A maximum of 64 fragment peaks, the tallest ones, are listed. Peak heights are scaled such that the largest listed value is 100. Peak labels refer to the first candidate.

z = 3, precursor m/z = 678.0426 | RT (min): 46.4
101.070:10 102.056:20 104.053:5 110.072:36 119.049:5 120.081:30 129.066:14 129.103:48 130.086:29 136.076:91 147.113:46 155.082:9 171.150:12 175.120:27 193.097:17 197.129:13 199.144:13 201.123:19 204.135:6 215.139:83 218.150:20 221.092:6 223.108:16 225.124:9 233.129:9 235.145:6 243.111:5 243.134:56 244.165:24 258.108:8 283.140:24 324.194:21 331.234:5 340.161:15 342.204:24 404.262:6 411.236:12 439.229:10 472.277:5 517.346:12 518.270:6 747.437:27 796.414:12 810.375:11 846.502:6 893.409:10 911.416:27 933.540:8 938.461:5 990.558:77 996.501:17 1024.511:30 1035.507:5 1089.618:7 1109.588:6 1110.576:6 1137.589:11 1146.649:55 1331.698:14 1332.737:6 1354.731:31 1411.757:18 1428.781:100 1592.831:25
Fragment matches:
imm. Q: 101.070
a1: 102.056
imm. Y: 136.076
PG internal: 155.082
VV-CO internal: 171.150
y1: 175.120
VV internal: 199.144
VT internal: 201.123
a2: 215.139
b2-H2O: 225.124
GQG internal: 243.111
b2: 243.134
PGQ internal: 283.140
b3-H2O: 324.194
PGQG internal: 340.161
b3: 342.204
y3: 404.262
PGQGV internal: 439.229
EITK internal: 472.277
y4: 517.346
y6: 747.437
y7: 846.502
y8: 933.540
y9: 990.558
y10: 1089.618
y11: 1146.649
y14-NH3: 1411.757
y14: 1428.781
Possible sequences:
* EIVVYPGQGVGSVTEITKR: 99%
Modified residues: none | Formula: C90H150N24O29 | Precursor error: +2.9 ppm | Cleavages seen: 12 of 18 | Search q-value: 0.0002 | Protein match: Transcriptional regulator (TPE_1909, S6A0V2) | Location: 11-29 | Precursor neutral mass: 2031.106 Da
Likely co-fragmented peptide: RTPYYETLLAK (2+), giving y1 147.113, y2 218.150, y3 331.234, b4 518.270, b6 810.375, b8 1024.511, b9 1137.589

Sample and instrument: Sample conditions: organism: Treponema pedis; material: cell pellet. Proteolysis was carried out with trypsin. The instrument was Q Exactive.